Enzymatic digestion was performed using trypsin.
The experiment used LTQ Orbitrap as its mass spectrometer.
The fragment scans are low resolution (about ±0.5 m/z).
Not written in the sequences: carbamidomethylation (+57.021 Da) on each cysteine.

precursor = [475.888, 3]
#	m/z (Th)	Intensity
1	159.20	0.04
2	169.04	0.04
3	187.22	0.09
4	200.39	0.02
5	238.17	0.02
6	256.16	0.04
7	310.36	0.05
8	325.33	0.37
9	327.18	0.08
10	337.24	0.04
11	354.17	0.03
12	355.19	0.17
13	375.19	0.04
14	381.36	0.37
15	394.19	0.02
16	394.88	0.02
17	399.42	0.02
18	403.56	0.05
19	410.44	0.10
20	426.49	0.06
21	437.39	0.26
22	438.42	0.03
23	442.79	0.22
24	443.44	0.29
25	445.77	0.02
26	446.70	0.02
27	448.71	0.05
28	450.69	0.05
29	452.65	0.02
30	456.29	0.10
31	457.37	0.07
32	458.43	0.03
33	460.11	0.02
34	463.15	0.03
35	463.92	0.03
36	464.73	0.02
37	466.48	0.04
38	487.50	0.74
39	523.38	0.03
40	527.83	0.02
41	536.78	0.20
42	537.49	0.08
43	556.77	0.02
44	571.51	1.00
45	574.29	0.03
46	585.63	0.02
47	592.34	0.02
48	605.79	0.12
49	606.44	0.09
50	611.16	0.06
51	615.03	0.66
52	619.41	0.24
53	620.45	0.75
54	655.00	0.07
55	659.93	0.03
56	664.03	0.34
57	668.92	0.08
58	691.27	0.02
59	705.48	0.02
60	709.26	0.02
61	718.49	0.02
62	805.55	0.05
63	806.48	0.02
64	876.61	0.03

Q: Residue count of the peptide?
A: Number of residues: 13.

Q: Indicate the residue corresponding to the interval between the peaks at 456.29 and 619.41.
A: The two peaks differ by 163.12; this matches tyrosine (Y), residue mass 163.06.

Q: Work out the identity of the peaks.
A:
- 159.20: a(2)
- 187.22: b(2)
- 256.16: b(3)-H3PO4
- 325.33: y(9)+++
- 354.17: b(3)
- 381.36: y(11)-H3PO4+++ or y(3)-H2O
- 399.42: y(3)
- 410.44: y(12)-H3PO4+++
- 443.44: precursor-H3PO4+++
- 456.29: y(4)
- 487.50: y(9)++
- 523.38: b(6)-H3PO4
- 536.78: y(10)++
- 571.51: y(11)-H3PO4++
- 615.03: y(12)-H3PO4++
- 619.41: y(5)
- 620.45: y(11)++
- 664.03: y(12)++
- 718.49: y(6)
- 805.55: y(7)
- 806.48: y(7) isotope
- 876.61: y(8)

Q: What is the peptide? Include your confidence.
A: VSS[Phospho]VPASVYGHSR
Chance of being right: 0.98

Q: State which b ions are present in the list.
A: b2 and b3.

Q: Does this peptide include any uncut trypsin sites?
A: No missed cleavages.

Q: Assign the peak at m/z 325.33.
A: Assignment for m/z 325.33: y(9)+++, i.e. the last 9 residues (PASVYGHSR), charge 3+.